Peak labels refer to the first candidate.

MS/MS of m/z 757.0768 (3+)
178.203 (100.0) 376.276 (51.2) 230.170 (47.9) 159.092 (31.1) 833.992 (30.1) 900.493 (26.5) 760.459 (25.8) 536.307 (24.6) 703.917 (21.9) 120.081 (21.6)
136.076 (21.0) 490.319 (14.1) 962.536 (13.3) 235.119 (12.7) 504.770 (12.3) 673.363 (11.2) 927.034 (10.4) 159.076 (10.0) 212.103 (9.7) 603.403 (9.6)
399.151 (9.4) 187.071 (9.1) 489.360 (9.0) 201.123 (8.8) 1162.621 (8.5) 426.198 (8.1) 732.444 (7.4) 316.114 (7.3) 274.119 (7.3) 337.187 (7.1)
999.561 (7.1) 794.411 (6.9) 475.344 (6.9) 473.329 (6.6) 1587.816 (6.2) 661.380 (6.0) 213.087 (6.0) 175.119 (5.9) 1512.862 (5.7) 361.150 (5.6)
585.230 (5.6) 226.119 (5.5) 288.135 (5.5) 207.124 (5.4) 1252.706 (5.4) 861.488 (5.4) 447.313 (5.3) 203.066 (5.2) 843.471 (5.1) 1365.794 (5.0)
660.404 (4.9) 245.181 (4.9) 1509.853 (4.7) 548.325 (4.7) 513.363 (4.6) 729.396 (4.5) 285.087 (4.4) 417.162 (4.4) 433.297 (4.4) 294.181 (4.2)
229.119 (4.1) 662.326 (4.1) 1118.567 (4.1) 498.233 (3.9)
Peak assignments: 120.081 [immonium F], 159.076 [a2], 159.092 [immonium W], 187.071 [b2], 230.170 [intact tag], 316.114 [b3], 376.276 [y1], 399.151 [b4-H2O], 417.162 [b4], 490.319 [y2], 585.230 [b5-H2O], 603.403 [y3], 660.404 [y7++], 703.917 [y8++], 732.444 [y4], 760.459 [y9++], 833.992 [y10++], 843.471 [y5-H2O], 861.488 [y5], 927.034 [y11++], 962.536 [y6]
Ranked matches: {"DAETWFLSK(+229.16)TEELNK(+229.16)": "99%"}
Mods: a TMT 6/10/11-plex tag on K9 and a TMT 6/10/11-plex tag on K15; Molecular formula: C97[13C]8H163N21[15N]2O32; Theoretical neutral mass: 2268.2044 Da; Species: Homo sapiens; Neutral mass: 2268.209 Da

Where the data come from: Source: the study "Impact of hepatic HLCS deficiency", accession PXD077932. Sample: Mus musculus. Recorded for this sample: run type: fraction series; material: liver; genotype: Hlcs floxed; time: 24 h fasted; tmt mix: eGFP-injected control and iCre-injected Hlcs liver knockout; fraction: 2. The peptides result from digestion with trypsin. Spectra were acquired by HCD fragmentation; the instrument was Orbitrap Fusion Lumos.